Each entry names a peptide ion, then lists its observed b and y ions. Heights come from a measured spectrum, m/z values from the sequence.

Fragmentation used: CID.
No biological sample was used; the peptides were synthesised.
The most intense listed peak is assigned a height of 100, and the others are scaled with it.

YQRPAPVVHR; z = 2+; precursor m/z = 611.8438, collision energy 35
175.12 : 5 "y1"
292.13 : 7 "b2"
312.18 : 3 "y2"
406.72 : 1 "b7++"
411.25 : 2 "y3"
448.23 : 34 "b3"
456.26 : 1 "b8++"
466.28 : 10 "y8++"
524.79 : 11 "b9++"
530.31 : 4 "y9++"
607.37 : 5 "y5"
678.40 : 4 "y6"
775.46 : 100 "y7"
812.44 : 7 "b7"
911.51 : 25 "b8"
1048.57 : 49 "b9"

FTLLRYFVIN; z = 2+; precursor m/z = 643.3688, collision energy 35
246.14 : 22 "y2"
249.12 : 2 "b2"
316.20 : 1 "b5++"
345.21 : 15 "y3"
362.21 : 3 "b3"
462.77 : 3 "y7++"
471.27 : 5 "b7++"
475.29 : 5 "b4"
492.28 : 8 "y4"
519.31 : 12 "y8++"
520.80 : 36 "b8++"
569.83 : 6 "y9++"
577.34 : 100 "b9++"
631.39 : 18 "b5"
655.34 : 3 "y5"
794.46 : 12 "b6"
811.45 : 10 "y6"
924.53 : 9 "y7"
941.52 : 42 "b7"
1037.61 : 11 "y8"
1040.59 : 100 "b8"
1138.66 : 3 "y9"
1153.68 : 57 "b9"

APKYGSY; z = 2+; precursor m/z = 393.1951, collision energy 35
169.10 : 5 "b2"
182.08 : 9 "y1"
269.11 : 2 "y2"
297.19 : 1 "b3"
357.68 : 100 "y6++"
460.26 : 1 "b4"
489.20 : 2 "y4"
517.28 : 2 "b5"
604.31 : 12 "b6"
617.29 : 21 "y5"
714.35 : 11 "y6"

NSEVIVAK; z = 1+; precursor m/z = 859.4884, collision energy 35
317.22 : 27 "y3"
331.12 : 25 "b3"
430.19 : 100 "b4"
529.37 : 39 "y5"
543.28 : 73 "b5"
642.35 : 44 "b6"
658.41 : 7 "y6"
713.38 : 17 "b7"
745.45 : 5 "y7"

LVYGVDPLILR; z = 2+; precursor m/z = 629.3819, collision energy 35
213.16 : 8 "b2"
288.20 : 6 "y2"
376.22 : 5 "b3"
401.29 : 3 "y3"
413.26 : 1 "y7++"
433.24 : 6 "b4"
441.77 : 2 "y8++"
514.37 : 5 "y4"
523.31 : 100 "y9++"
532.31 : 17 "b5"
572.84 : 5 "y10++"
611.42 : 47 "y5"
647.34 : 7 "b6"
726.45 : 36 "y6"
744.39 : 1 "b7"
825.52 : 10 "y7"
857.48 : 2 "b8"
882.54 : 26 "y8"
970.56 : 5 "b9"
1045.60 : 50 "y9"
1083.64 : 3 "b10"

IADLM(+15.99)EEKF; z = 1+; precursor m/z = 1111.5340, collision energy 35
413.24 : 3 "b4"
423.22 : 6 "y3"
552.27 : 15 "y4"
560.27 : 21 "b5"
689.32 : 40 "b6"
699.30 : 18 "y5"
812.39 : 100 "y6"
818.36 : 87 "b7"
927.41 : 28 "y7"
946.46 : 64 "b8"
998.45 : 5 "y8"

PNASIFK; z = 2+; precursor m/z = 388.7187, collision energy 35
147.11 : 18 "y1"
212.10 : 44 "b2"
283.14 : 19 "b3"
294.18 : 31 "y2"
340.19 : 3 "y6++"
370.17 : 29 "b4"
407.27 : 10 "y3"
483.26 : 27 "b5"
494.30 : 24 "y4"
565.33 : 100 "y5"
630.32 : 11 "b6"
679.38 : 79 "y6"

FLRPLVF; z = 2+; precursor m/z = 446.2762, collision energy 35
166.09 : 49 "y1"
261.16 : 5 "b2"
265.15 : 6 "y2"
363.74 : 29 "b6++"
372.74 : 2 "y6++"
417.26 : 19 "b3"
475.29 : 15 "y4"
627.40 : 12 "b5"
631.39 : 11 "y5"
726.47 : 100 "b6"
744.48 : 1 "y6"

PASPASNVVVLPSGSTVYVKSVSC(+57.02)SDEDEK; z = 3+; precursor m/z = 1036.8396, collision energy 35
353.18 : 1 "b4"
391.18 : 2 "y3"
424.22 : 5 "b5"
485.18 : 2 "y8++"
511.25 : 3 "b6"
520.22 : 8 "y4"
534.71 : 1 "y9++"
578.23 : 2 "y10++"
625.29 : 4 "b7"
635.25 : 3 "y5"
642.27 : 5 "y11++"
691.81 : 3 "y12++"
722.28 : 4 "y6"
724.36 : 13 "b8"
773.34 : 6 "y13++"
822.87 : 3 "y14++"
823.43 : 10 "b9"
873.40 : 4 "y15++"
882.31 : 8 "y7"
916.91 : 3 "y16++"
922.50 : 17 "b10"
945.43 : 10 "y17++"
969.35 : 27 "y8"
977.54 : 1 "b20++"
988.94 : 13 "y18++"
1021.05 : 11 "b21++"
1068.42 : 5 "y9"
1070.59 : 4 "b22++"
1094.01 : 59 "y20++"
1132.64 : 3 "b12"
1143.54 : 61 "y21++"
1155.45 : 26 "y10"
1193.08 : 100 "y22++"
1194.12 : 56 "b24++"
1219.67 : 4 "b13"
1237.63 : 4 "b25++"
1242.61 : 11 "y23++"
1276.69 : 2 "b14"
1283.54 : 29 "y11"
1295.15 : 5 "b26++"
1299.63 : 19 "y24++"
1343.15 : 21 "y25++"
1359.67 : 4 "b27++"
1378.67 : 7 "y26++"
1382.61 : 9 "y12"
1417.18 : 8 "b28++"
1427.19 : 38 "y27++"
1464.77 : 1 "b16"
1470.71 : 16 "y28++"
1481.70 : 4 "b29++"
1506.23 : 3 "y29++"
1545.67 : 4 "y13"
1563.84 : 2 "b17"
1644.74 : 1 "y14"

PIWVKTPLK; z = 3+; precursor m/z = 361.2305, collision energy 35
147.11 : 27 "y1"
211.14 : 18 "b2"
229.65 : 39 "y4++"
260.20 : 3 "y2"
312.70 : 18 "b5++"
343.23 : 100 "y6++"
357.25 : 9 "y3"
397.22 : 33 "b3"
411.75 : 12 "b7++"
436.27 : 52 "y7++"
458.30 : 45 "y4"
468.29 : 61 "b8++"
492.82 : 33 "y8++"
496.29 : 27 "b4"
586.39 : 6 "y5"
624.39 : 21 "b5"
685.46 : 3 "y6"

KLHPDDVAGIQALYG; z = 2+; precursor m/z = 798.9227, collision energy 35
379.25 : 4 "b3"
523.79 : 1 "b10++"
551.28 : 3 "y5"
587.81 : 4 "b11++"
591.32 : 2 "b5"
623.33 : 18 "b12++"
679.88 : 94 "b13++"
706.35 : 6 "b6"
761.41 : 100 "b14++"
805.42 : 2 "b7"
876.46 : 5 "b8"
891.49 : 1 "y9"
933.48 : 2 "b9"
1046.56 : 11 "b10"
1174.62 : 5 "b11"
1218.60 : 6 "y12"
1245.66 : 4 "b12"
1355.66 : 1 "y13"
1358.74 : 2 "b13"

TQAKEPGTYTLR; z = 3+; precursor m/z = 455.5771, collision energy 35
195.13 : 7 "y3++"
230.11 : 29 "b2"
276.66 : 5 "y4++"
288.20 : 3 "y2"
301.15 : 3 "b3"
327.18 : 3 "y5++"
328.17 : 1 "b6++"
356.68 : 2 "b7++"
389.25 : 14 "y3"
404.22 : 7 "y7++"
407.21 : 8 "b8++"
429.25 : 25 "b4"
488.74 : 2 "b9++"
532.79 : 10 "y9++"
552.31 : 13 "y4"
558.29 : 7 "b5"
568.31 : 100 "y10++"
632.34 : 4 "y11++"
653.36 : 3 "y5"
710.38 : 2 "y6"
712.36 : 3 "b7"
807.44 : 4 "y7"
813.41 : 3 "b8"
936.48 : 2 "y8"